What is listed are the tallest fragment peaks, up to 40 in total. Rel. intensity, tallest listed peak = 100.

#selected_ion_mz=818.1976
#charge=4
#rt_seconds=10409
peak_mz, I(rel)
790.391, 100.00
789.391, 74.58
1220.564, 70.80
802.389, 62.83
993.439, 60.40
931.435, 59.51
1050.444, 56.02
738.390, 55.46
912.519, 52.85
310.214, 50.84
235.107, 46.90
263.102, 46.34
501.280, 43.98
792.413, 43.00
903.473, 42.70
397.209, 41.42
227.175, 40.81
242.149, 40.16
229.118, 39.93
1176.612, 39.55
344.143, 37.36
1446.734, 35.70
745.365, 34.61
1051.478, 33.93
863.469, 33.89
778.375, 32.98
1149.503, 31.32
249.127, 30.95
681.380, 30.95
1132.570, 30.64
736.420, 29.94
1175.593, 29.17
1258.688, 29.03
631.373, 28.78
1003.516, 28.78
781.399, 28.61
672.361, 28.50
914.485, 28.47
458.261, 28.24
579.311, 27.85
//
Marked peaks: {"993.44": "y9", "1050.44": "y10 +G", "1149.50": "y11 +V", "1220.56": "y12 +A", "1446.73": "y14 +II", "912.52": "b17²⁺", "738.39": "b7-NH3", "344.14": "int LDD"}
Best candidate: AKLDDLVSKLQGITLEVIIAVGHTDSFGSDK
Confidence: 0.60
Measured neutral mass: 3268.761 Da
Likely interfering peptide: VLSMVDGVLLLVDAVEGPM(+15.99)PQTR/3 at m/z 819.10, with y4 501.28, y6 745.37, y7 802.39, y8 931.44

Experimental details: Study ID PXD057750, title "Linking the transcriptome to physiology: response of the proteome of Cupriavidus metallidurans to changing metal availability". The sample comes from Cupriavidus metallidurans CH34. Cupriavidus metallidurans CH34 and its plasmid-free derivative AE104 were challenged with a toxic metal mix or starved of metals with EDTA and compared with untreated controls. Label-free bottom-up proteomics measured the proteome changes after 3 hours (1.5 cell duplications), in soluble and membrane fractions. Sample conditions: medium: Tris-buffered mineral salt medium with sodium gluconate. Digestion protease: trypsin. Mass spectrometer Orbitrap Exploris 480, fragmentation HCD.